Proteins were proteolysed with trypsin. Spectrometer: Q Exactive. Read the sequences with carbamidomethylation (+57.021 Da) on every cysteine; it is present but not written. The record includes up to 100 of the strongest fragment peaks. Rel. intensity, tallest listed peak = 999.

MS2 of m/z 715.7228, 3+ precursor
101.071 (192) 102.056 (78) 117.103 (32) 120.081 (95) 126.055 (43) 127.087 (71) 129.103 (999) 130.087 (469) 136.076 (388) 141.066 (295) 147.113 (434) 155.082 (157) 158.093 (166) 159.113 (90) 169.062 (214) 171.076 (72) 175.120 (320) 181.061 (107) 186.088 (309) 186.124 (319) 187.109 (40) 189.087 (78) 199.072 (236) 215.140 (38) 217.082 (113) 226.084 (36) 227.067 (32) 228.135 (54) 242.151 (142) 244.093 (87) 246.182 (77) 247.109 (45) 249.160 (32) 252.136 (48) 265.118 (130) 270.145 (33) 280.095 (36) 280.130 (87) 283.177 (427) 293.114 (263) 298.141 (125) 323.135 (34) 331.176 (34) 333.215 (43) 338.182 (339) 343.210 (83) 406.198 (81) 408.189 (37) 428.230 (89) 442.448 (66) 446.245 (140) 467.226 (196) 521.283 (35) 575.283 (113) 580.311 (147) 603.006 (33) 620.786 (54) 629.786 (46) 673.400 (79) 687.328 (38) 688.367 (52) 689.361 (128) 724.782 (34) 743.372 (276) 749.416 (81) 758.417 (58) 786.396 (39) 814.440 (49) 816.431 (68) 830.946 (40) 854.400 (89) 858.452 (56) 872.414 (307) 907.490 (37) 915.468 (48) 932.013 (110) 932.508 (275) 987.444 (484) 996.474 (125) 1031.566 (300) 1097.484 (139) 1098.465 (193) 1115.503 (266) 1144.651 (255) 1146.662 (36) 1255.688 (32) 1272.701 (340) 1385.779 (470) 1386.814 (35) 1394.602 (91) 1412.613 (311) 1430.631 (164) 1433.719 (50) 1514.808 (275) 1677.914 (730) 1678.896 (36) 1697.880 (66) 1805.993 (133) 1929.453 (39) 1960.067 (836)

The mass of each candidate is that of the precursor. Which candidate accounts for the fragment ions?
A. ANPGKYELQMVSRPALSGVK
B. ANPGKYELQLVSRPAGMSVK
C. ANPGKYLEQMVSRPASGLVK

ANPGKYELQLVSRPAGMSVK, listed as B.

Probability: 99%
Ions assigned: 101.07 -> imm. Q, 102.06 -> imm. E, 127.09 -> PG-28 internal, 129.10 -> y1-18, 130.09 -> y1-17, 136.08 -> imm. Y, 147.11 -> y1, 155.08 -> PG internal, 158.09 -> a2, 159.11 -> VS-28 internal, 169.06 -> b2-17, 186.09 -> b2, 186.12 -> GK internal, 187.11 -> VS internal, 242.15 -> LQ internal, 246.18 -> y2, 252.14 -> y5-18(2+), 265.12 -> YE-28 internal, 283.18 -> PGK internal, 293.11 -> YE internal, 323.14 -> b4-17, 333.22 -> y3, 343.21 -> VSR internal, 406.20 -> YEL internal, 446.25 -> y4-18, 521.28 -> y5, 575.28 -> y6-17, 688.37 -> PGKYEL internal, 689.36 -> y7, 749.42 -> y14-17(2+), 830.95 -> y15-17(2+), 915.47 -> y9-17, 932.01 -> y17(2+), 932.51 -> y9, 1031.57 -> y10, 1144.65 -> y11, 1255.69 -> y12-17, 1272.70 -> y12, 1385.78 -> y13, 1514.81 -> y14, 1677.91 -> y15, 1805.99 -> y16, 1960.07 -> y18
Apparently also in the isolation window: ESVQDEYIEYR/2 at m/z 715.83, with 175.12 -> y1, 217.08 -> b2, 338.18 -> y2, 467.23 -> y3, 580.31 -> y4, 743.37 -> y5, 872.41 -> y6, 987.44 -> y7, 1115.50 -> y8